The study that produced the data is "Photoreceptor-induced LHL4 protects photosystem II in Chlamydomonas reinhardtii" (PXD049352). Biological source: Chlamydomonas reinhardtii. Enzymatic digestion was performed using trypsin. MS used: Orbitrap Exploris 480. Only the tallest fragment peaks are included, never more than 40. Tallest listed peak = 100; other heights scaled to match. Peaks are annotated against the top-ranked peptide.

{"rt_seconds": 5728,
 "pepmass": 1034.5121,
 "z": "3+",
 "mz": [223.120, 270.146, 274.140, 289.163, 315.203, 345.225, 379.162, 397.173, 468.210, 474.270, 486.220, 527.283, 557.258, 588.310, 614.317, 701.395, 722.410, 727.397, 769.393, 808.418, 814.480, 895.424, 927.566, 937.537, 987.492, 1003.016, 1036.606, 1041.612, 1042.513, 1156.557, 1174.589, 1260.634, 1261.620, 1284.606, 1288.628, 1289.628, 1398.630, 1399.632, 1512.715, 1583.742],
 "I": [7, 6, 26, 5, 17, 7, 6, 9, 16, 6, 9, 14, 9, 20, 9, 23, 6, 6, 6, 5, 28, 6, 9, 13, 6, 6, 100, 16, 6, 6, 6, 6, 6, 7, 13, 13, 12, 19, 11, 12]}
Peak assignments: 274.140 is y3 | 1289.628 is b12 13C | 1288.628 is b12 | 1174.589 is b11 | 1156.557 is b11-H2O | 1042.513 is y9 | 1260.634 is y11 | 808.418 is y7
Sequence: GPIQNLDDHLANPTAVNAFAYATK[Carbamidomethyl]FTPSA (prob. 0.35) / another sequence or form (prob. 0.65)
Precursor neutral mass: 3100.514 Da